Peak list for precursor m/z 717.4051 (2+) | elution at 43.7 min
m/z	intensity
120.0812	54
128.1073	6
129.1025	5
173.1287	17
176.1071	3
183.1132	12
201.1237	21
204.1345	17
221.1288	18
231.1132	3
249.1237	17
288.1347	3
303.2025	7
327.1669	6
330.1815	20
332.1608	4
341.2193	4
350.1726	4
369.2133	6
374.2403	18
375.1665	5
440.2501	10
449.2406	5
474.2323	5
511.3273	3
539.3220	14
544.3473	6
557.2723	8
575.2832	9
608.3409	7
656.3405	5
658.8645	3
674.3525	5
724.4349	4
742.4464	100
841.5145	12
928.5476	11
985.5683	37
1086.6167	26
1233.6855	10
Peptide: VTFTGSVPTGIAVGK
Estimated confidence: near certain, 99%
Lower-ranked matches: none
Modifications: none
Bond coverage: 10 of 14
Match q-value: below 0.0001
Taxon: Photorhabdus laumondii
Neutral mass: 1432.796 Da
Residues whose order the peaks leave open: V1-T2, P8-T9, G10-I11, G14-K15
Fragment annotation:
120.08: immonium F
129.10: y1-H2O+
173.13: a2+
183.11: b2-H2O+
201.12: b2+
204.13: y2+
221.13: int. TF-CO
231.11: int. TF-H2O
249.12: int. TF
303.20: y3+
330.18: b3-H2O+
332.16: int. TFT-H2O
341.22: int. GIAV
350.17: int. TFT
369.21: int. PTGI
374.24: y4+
440.25: int. PTGIA
449.24: b4+
539.32: int. PTGIAV
544.35: y6+
575.28: b6-H2O+
608.34: y13-H2O++
658.86: y14-H2O++
674.35: b7-H2O+
724.43: y8-H2O+
742.45: y8+
841.51: y9+
928.55: y10+
985.57: y11+
1086.62: y12+
1233.69: y13+

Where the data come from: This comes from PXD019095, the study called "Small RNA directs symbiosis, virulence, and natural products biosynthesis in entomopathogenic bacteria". Source organism: Photorhabdus laumondii. Cleaved with trypsin. Acquisition was done on Q Exactive.